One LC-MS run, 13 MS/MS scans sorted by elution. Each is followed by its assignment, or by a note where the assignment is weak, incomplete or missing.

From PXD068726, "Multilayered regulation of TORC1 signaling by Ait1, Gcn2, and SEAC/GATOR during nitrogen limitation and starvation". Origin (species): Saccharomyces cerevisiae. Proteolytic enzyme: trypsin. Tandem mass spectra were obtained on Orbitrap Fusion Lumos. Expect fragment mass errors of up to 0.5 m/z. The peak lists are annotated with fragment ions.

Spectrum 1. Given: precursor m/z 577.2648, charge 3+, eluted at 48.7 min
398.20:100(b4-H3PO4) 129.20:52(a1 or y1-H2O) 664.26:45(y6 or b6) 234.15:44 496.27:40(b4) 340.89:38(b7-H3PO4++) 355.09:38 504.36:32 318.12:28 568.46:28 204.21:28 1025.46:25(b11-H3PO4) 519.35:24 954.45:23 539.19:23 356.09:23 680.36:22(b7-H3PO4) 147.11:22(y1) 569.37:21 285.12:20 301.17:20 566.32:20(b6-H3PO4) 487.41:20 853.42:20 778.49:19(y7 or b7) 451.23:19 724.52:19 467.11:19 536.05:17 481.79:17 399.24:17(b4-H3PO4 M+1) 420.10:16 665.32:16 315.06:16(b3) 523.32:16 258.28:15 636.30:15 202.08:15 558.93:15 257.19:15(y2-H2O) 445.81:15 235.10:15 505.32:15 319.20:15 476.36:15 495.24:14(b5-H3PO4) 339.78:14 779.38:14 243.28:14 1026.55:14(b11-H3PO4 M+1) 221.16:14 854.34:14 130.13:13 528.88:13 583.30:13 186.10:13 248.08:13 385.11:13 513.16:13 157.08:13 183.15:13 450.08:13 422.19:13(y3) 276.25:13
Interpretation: RSAT[Phospho]PANSSNGANFQK
Confidence in the match: probable, 90%
Also possible: RS[Phospho]ATPANSSNGANFQK, unlikely, 10%

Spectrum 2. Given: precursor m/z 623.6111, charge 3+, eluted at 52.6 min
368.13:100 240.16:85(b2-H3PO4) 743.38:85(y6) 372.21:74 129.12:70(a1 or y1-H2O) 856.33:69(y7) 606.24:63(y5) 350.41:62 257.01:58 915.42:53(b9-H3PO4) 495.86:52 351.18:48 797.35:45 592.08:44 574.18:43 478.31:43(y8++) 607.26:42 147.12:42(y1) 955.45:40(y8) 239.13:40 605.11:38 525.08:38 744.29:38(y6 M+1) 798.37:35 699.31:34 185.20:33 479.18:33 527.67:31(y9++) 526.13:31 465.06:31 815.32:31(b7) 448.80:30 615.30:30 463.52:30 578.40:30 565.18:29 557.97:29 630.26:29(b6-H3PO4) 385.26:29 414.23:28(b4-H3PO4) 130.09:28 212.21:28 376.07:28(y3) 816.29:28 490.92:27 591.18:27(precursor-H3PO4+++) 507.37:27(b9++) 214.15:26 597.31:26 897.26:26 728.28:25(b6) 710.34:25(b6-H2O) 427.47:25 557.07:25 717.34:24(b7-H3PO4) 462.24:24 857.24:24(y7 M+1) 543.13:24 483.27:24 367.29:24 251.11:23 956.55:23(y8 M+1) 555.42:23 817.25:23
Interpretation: RT[Phospho]SSTDSVVIHDDNDK
Confidence in the match: probable, 85%
Also possible: RTSS[Phospho]TDSVVIHDDNDK, unlikely, 5%; RTS[Phospho]STDSVVIHDDNDK, unlikely, 5%

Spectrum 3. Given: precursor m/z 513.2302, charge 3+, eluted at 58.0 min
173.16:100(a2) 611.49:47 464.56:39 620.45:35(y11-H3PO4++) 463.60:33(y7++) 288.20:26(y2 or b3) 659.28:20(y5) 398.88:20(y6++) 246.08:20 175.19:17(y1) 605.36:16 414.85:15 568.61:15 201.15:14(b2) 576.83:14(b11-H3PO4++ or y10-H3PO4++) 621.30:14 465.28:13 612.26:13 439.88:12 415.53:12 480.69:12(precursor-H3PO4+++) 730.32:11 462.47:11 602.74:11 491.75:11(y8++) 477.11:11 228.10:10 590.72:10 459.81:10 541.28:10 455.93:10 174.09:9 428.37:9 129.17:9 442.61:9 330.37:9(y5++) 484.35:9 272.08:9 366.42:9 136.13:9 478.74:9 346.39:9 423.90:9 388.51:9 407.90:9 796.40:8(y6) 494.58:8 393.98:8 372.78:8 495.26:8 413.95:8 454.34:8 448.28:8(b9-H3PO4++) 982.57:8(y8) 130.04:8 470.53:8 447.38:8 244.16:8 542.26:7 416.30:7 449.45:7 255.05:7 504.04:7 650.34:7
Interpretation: SLSS[Phospho]TGEHNQELR
Confidence in the match: likely, 70%
Also possible: SLS[Phospho]STGEHNQELR, unlikely, 25%

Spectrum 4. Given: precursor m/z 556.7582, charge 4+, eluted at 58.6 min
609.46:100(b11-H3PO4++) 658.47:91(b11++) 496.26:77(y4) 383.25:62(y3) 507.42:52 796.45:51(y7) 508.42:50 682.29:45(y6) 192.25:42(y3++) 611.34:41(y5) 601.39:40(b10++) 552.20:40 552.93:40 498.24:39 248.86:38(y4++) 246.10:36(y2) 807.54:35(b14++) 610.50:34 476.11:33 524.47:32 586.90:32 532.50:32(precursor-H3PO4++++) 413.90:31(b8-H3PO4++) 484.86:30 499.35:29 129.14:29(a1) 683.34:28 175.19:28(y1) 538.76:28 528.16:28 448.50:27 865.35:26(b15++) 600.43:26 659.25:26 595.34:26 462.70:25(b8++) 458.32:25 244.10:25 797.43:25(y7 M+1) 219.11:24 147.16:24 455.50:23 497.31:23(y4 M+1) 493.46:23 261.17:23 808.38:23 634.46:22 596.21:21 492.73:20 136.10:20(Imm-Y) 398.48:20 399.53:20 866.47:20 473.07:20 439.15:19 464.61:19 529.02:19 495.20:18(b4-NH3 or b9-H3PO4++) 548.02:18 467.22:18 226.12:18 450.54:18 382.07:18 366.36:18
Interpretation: RTS[Phospho]STSSHYNNINADLHAR
Confidence in the match: unlikely, 20%
Also possible: RTSSTSS[Phospho]HYNNINADLHAR, unlikely, 20%; RTSSTS[Phospho]SHYNNINADLHAR, unlikely, 15%; RTSS[Phospho]TSSHYNNINADLHAR, unlikely, 15%; anything else, unlikely, 30%

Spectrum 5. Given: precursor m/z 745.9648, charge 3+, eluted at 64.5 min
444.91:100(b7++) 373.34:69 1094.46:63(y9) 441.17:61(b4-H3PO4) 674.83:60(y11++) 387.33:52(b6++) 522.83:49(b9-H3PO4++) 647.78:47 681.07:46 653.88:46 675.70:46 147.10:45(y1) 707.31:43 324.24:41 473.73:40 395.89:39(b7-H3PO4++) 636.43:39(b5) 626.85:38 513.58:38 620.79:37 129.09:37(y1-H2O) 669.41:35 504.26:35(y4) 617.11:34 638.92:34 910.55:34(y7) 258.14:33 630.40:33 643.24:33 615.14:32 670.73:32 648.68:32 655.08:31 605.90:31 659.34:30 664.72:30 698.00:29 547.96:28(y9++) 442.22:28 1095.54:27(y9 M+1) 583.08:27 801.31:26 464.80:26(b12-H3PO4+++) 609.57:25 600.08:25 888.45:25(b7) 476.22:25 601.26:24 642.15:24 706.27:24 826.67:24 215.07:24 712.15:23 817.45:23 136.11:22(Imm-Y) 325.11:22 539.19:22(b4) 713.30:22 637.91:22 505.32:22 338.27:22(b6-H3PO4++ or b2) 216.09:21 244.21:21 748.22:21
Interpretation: T[Phospho]RSNPHDSS[Phospho]PSYQDDLEK
Confidence in the match: likely, 80%
Also possible: T[Phospho]RSNPHDS[Phospho]SPSYQDDLEK, unlikely, 10%

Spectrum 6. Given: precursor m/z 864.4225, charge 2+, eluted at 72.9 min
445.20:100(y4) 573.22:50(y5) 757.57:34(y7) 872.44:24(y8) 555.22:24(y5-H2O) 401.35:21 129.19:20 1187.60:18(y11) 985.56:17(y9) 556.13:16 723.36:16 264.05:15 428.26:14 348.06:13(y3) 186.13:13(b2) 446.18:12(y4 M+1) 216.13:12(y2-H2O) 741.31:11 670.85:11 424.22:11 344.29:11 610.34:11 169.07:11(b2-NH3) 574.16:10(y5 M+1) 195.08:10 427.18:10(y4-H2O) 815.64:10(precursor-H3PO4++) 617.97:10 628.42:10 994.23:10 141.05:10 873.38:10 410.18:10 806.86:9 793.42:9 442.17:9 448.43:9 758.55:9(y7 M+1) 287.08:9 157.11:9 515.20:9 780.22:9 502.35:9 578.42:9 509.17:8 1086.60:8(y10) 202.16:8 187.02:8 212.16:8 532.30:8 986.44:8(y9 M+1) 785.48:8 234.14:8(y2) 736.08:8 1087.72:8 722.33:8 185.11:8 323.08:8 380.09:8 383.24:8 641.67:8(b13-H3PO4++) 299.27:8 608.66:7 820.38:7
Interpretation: ANS[Phospho]STTTLDAIKPNSK
Confidence in the match: possible, 45%
Also possible: ANSS[Phospho]TTTLDAIKPNSK, unlikely, 25%; ANSST[Phospho]TTLDAIKPNSK, unlikely, 25%

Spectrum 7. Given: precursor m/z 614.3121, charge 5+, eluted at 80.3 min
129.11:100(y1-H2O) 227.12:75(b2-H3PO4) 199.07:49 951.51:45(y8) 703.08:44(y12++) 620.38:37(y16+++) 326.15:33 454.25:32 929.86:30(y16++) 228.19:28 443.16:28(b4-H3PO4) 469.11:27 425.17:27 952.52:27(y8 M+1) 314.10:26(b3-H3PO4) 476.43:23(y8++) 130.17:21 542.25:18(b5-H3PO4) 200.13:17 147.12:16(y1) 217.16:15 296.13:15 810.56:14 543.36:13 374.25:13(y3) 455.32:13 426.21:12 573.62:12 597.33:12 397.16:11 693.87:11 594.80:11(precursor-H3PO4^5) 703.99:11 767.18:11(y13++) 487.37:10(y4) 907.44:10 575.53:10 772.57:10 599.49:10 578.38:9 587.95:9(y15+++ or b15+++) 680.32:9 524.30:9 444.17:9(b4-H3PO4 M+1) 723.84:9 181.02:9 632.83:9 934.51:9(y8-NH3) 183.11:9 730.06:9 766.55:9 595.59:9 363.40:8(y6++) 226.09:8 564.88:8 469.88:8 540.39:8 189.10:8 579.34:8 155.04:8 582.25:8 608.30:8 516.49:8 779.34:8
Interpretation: [Acetyl]-S[Phospho]DSEVNQEAKPEVKPEVKPETHINLK
Confidence in the match: possible, 50%
Also possible: [Acetyl]-SDS[Phospho]EVNQEAKPEVKPEVKPETHINLK, possible, 45%

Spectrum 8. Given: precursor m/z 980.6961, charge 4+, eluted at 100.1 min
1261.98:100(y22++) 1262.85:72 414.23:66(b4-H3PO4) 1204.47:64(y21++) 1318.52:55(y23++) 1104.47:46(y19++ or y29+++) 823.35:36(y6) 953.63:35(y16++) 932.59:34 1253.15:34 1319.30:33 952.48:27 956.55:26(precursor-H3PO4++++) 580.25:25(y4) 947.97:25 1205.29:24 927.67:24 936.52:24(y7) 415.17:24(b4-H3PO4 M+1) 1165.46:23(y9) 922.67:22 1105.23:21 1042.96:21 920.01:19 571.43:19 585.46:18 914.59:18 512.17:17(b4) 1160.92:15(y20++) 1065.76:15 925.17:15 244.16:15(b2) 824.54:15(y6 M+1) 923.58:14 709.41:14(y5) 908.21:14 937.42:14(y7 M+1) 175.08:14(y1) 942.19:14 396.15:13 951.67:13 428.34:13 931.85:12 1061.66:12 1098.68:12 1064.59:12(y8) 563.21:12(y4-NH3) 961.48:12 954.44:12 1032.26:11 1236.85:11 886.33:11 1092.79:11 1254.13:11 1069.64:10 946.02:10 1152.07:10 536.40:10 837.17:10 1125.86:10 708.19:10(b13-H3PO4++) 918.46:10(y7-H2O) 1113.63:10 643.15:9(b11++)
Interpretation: SRST[Phospho]PS[Phospho]SGNNHIDSLSVDRENGVNATQINEELYR
Confidence in the match: unlikely, 25%
Also possible: SRST[Phospho]PSS[Phospho]GNNHIDSLSVDRENGVNATQINEELYR, unlikely, 25%; SRS[Phospho]TPS[Phospho]SGNNHIDSLSVDRENGVNATQINEELYR, unlikely, 15%; SRS[Phospho]TPSS[Phospho]GNNHIDSLSVDRENGVNATQINEELYR, unlikely, 15%; anything else, unlikely, 20%

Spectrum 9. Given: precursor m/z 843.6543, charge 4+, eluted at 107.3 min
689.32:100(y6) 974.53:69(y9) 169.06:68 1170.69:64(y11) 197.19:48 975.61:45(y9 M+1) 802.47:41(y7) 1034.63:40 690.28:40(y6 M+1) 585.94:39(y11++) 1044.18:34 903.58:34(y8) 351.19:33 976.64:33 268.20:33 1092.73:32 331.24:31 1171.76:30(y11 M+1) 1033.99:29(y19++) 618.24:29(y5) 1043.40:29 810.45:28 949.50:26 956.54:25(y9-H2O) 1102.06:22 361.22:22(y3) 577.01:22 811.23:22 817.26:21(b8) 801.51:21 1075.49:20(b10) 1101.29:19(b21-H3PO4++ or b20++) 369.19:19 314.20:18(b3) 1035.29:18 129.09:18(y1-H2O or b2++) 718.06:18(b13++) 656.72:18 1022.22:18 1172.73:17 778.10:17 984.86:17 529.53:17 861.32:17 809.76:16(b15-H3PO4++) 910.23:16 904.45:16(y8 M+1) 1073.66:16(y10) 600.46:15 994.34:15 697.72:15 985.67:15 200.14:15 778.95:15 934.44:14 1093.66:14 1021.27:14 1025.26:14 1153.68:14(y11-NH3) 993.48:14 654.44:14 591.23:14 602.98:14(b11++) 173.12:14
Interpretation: KKGSGEDDEEETETT[Phospho]PTSTVPVATIAQETLK
Confidence in the match: possible, 55%
Also possible: KKGSGEDDEEETET[Phospho]TPTSTVPVATIAQETLK, unlikely, 15%; KKGSGEDDEEETETTPTS[Phospho]TVPVATIAQETLK, unlikely, 10%; KKGSGEDDEEET[Phospho]ETTPTSTVPVATIAQETLK, unlikely, 5%

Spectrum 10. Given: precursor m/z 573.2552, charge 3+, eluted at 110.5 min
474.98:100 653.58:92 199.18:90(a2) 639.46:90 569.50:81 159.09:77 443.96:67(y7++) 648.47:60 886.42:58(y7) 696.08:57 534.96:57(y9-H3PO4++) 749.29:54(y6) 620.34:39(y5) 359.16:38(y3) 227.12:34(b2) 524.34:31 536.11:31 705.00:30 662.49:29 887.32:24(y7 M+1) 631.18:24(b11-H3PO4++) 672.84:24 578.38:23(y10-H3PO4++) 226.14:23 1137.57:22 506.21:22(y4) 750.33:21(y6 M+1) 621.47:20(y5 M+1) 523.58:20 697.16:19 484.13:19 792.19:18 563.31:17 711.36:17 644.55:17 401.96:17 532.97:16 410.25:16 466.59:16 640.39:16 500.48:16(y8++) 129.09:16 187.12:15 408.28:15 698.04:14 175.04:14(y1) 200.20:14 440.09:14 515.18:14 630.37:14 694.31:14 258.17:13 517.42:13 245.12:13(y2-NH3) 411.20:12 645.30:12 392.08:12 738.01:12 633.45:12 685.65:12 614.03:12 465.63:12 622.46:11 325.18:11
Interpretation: ILS[Phospho]ASS[Phospho]IHENFPSR
Confidence in the match: possible, 60%
Also possible: ILS[Phospho]AS[Phospho]SIHENFPSR, unlikely, 25%; ILSAS[Phospho]S[Phospho]IHENFPSR, unlikely, 10%

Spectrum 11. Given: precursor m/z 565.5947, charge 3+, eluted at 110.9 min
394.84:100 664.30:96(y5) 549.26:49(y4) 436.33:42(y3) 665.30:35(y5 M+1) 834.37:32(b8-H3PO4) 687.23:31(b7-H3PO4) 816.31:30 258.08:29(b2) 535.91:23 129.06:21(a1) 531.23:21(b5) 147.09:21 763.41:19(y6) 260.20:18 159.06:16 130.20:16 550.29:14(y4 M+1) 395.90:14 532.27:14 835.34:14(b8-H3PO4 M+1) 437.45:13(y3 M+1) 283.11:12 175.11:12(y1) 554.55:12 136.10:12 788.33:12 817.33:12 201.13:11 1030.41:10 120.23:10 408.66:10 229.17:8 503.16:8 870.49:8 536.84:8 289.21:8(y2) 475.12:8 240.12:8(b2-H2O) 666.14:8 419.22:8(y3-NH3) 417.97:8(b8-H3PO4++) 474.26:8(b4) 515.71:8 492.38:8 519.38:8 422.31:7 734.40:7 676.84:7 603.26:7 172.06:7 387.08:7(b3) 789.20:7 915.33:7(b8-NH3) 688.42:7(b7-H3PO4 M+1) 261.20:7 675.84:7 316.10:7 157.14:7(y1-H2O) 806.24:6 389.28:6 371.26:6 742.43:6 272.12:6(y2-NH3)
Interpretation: RTESGS[Phospho]SFVDLFNR
Confidence in the match: possible, 50%
Also possible: RTESGSS[Phospho]FVDLFNR, possible, 45%

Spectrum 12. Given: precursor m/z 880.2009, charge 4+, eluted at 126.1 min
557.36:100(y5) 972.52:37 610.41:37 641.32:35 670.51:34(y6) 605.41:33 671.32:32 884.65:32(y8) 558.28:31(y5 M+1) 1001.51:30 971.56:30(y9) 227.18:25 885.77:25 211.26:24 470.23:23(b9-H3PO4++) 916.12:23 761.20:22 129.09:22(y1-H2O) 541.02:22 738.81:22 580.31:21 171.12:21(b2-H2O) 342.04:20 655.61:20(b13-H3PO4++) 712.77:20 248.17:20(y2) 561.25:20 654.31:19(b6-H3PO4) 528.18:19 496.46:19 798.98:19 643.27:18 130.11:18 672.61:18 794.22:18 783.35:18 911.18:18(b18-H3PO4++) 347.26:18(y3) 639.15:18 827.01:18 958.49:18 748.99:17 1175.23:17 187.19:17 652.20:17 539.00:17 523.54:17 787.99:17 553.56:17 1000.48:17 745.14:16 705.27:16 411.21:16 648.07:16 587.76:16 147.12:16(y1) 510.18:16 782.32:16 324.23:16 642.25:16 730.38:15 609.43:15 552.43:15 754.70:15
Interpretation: TSHKMS[Phospho]PTSSIIGIPEDGELSGNQSTILPIVTK
Confidence in the match: possible, 40%
Also possible: TS[Phospho]HKMSPTSSIIGIPEDGELSGNQSTILPIVTK, unlikely, 15%; T[Phospho]SHKMSPTSSIIGIPEDGELSGNQSTILPIVTK, unlikely, 10%; TSHKMSPTS[Phospho]SIIGIPEDGELSGNQSTILPIVTK, unlikely, 10%; anything else, unlikely, 25%

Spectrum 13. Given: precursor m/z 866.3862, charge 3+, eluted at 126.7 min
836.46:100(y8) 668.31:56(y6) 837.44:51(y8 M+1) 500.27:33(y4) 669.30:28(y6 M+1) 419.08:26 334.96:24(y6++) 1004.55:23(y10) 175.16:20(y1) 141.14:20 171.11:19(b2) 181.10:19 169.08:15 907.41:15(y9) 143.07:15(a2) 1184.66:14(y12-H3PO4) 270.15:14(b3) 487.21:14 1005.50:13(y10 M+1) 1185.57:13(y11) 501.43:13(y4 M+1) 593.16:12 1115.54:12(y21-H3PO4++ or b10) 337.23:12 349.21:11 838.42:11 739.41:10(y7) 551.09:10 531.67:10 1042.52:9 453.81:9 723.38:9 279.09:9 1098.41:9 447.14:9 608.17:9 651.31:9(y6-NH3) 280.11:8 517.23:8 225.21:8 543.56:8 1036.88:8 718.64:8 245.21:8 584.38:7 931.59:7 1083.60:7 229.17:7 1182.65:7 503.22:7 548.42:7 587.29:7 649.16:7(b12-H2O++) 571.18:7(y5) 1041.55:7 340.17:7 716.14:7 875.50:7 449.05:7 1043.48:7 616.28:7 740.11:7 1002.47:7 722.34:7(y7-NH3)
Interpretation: AVVEGFDETS[Phospho]AEPT[Phospho]PAPAPAPVER
Confidence in the match: possible, 60%
Also possible: AVVEGFDET[Phospho]SAEPT[Phospho]PAPAPAPVER, unlikely, 30%; AVVEGFDET[Phospho]S[Phospho]AEPTPAPAPAPVER, unlikely, 10%